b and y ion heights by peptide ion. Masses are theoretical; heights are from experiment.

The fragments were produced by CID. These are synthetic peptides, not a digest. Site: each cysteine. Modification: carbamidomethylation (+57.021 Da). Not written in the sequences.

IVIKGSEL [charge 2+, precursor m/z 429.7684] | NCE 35
[213.160,100] <b2>
[227.673,1] <b4 2+>
[256.184,2] <b5 2+>
[261.145,2] <y2>
[267.150,1] <y5 2+>
[299.700,1] <b6 2+>
[326.244,9] <b3>
[348.177,1] <y3>
[373.226,5] <y7 2+>
[405.198,6] <y4>
[454.339,6] <b4>
[511.360,1] <b5>
[533.293,32] <y5>
[598.392,6] <b6>
[727.435,67] <b7>
[745.445,32] <y7>

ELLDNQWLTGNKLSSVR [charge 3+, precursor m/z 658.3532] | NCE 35
[224.629,1] <y4 2+>
[243.134,3] <b2>
[274.187,1] <y2>
[281.171,1] <y5 2+>
[345.219,3] <y6 2+>
[356.218,1] <b3>
[361.219,3] <y3>
[402.240,4] <y7 2+>
[430.751,23] <y8 2+>
[448.251,16] <y4>
[471.245,3] <b4>
[481.275,34] <y9 2+>
[537.817,25] <y10 2+>
[561.336,14] <y5>
[585.288,1] <b5>
[630.857,52] <y11 2+>
[689.430,7] <y6>
[694.886,38] <y12 2+>
[706.862,1] <b12 2+>
[751.907,49] <y13 2+>
[763.404,2] <b13 2+>
[803.473,1] <y7>
[809.421,100] <y14 2+>
[850.436,1] <b15 2+>
[860.495,1] <y8>
[865.963,43] <y15 2+>
[899.426,1] <b7>
[899.970,1] <b16 2+>
[961.543,1] <y9>
[1012.510,1] <b8>
[1074.627,1] <y10>
[1113.557,3] <b9>
[1170.579,1] <b10>
[1260.706,1] <y11>
[1412.717,1] <b12>

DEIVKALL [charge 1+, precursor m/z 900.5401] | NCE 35
[245.077,1] <b2>
[245.186,1] <y2>
[316.223,1] <y3>
[358.161,29] <b3>
[444.318,14] <y4>
[457.229,28] <b4>
[543.386,8] <y5>
[585.324,11] <b5>
[656.361,71] <b6>
[656.471,71] <y6>
[769.445,100] <b7>
[785.513,7] <y7>

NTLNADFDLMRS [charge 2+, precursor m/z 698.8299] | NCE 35
[216.098,8] <b2>
[262.151,13] <y2>
[329.182,10] <b3>
[393.191,15] <y3>
[442.203,1] <y7 2+>
[443.225,8] <b4>
[477.721,1] <y8 2+>
[506.276,15] <y4>
[514.262,14] <b5>
[534.743,1] <y9 2+>
[591.285,16] <y10 2+>
[621.302,21] <y5>
[629.289,12] <b6>
[641.808,4] <y11 2+>
[646.309,100] <b11 2+>
[768.371,23] <y6>
[776.357,5] <b7>
[883.398,42] <y7>
[891.384,8] <b8>
[954.435,38] <y8>
[1004.468,7] <b9>
[1068.478,72] <y9>
[1135.509,9] <b10>
[1181.562,28] <y10>
[1282.610,1] <y11>
[1291.610,1] <b11>

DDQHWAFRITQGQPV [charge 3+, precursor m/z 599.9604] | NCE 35
[215.139,9] <y2>
[231.061,1] <b2>
[343.198,1] <y3>
[359.120,1] <b3>
[400.219,1] <y4>
[496.179,1] <b4>
[523.293,1] <y9 2+>
[528.278,3] <y5>
[528.736,3] <b8 2+>
[558.812,1] <y10 2+>
[585.278,2] <b9 2+>
[629.325,1] <y6>
[635.802,2] <b10 2+>
[682.258,1] <b5>
[699.831,3] <b11 2+>
[720.381,1] <y12 2+>
[728.342,1] <b12 2+>
[742.409,1] <y7>
[753.295,1] <b6>
[784.410,1] <y13 2+>
[792.371,100] <b13 2+>
[840.898,2] <b14 2+>
[898.510,1] <y8>
[900.363,1] <b7>
[1045.579,1] <y9>
[1056.465,1] <b8>
[1169.549,1] <b9>
[1270.596,1] <b10>
[1455.676,1] <b12>

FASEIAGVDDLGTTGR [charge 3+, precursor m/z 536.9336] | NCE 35
[167.098,1] <y3 2+>
[175.119,1] <y1>
[219.113,23] <b2>
[232.140,4] <y2>
[246.132,1] <y5 2+>
[302.674,2] <y6 2+>
[306.145,4] <b3>
[333.188,8] <y3>
[360.188,2] <y7 2+>
[417.701,10] <y8 2+>
[434.236,29] <y4>
[435.187,14] <b4>
[467.235,4] <y9 2+>
[491.257,100] <y5>
[495.746,8] <y10 2+>
[531.265,1] <y11 2+>
[548.271,18] <b5>
[587.807,5] <y12 2+>
[604.341,6] <y6>
[619.309,24] <b6>
[652.328,3] <y13 2+>
[676.330,15] <b7>
[695.844,43] <y14 2+>
[719.368,5] <y7>
[731.363,2] <y15 2+>
[775.398,20] <b8>
[834.395,12] <y8>
[890.425,4] <b9>
[933.464,1] <y9>
[990.485,1] <y10>
[1005.452,55] <b10>
[1061.522,1] <y11>
[1118.536,2] <b11>
[1175.558,1] <b12>

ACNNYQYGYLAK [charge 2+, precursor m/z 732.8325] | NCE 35
[218.150,1] <y2>
[232.075,2] <b2>
[331.234,7] <y3>
[346.118,1] <b3>
[460.161,4] <b4>
[494.297,2] <y4>
[503.256,1] <y8 2+>
[551.319,11] <y5>
[560.277,2] <y9 2+>
[617.299,10] <y10 2+>
[623.224,6] <b5>
[697.314,14] <y11 2+>
[714.382,100] <y6>
[842.441,10] <y7>
[914.346,3] <b7>
[971.368,6] <b8>
[1005.504,11] <y8>
[1119.547,4] <y9>
[1134.431,2] <b9>
[1233.590,8] <y10>
[1247.515,8] <b10>
[1318.552,4] <b11>

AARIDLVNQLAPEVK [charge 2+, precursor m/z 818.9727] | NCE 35
[246.181,5] <y2>
[299.183,2] <b3>
[370.227,1] <b7 2+>
[375.224,1] <y3>
[412.267,1] <b4>
[427.248,1] <b8 2+>
[472.277,36] <y4>
[491.277,3] <b9 2+>
[499.287,1] <y9 2+>
[527.294,14] <b5>
[543.314,8] <y5>
[547.819,2] <b10 2+>
[583.338,2] <b11 2+>
[613.343,1] <y11 2+>
[640.378,5] <b6>
[656.398,4] <y6>
[696.386,2] <b13 2+>
[739.446,10] <b7>
[747.936,3] <y13 2+>
[783.454,5] <y14 2+>
[784.456,3] <y7>
[853.489,4] <b8>
[898.499,7] <y8>
[981.548,9] <b9>
[997.568,4] <y9>
[1094.632,21] <b10>
[1110.652,13] <y10>
[1165.669,100] <b11>
[1225.679,2] <y11>
[1262.722,1] <b12>
[1338.763,2] <y12>
[1391.764,14] <b13>
[1490.833,9] <b14>
[1494.864,1] <y13>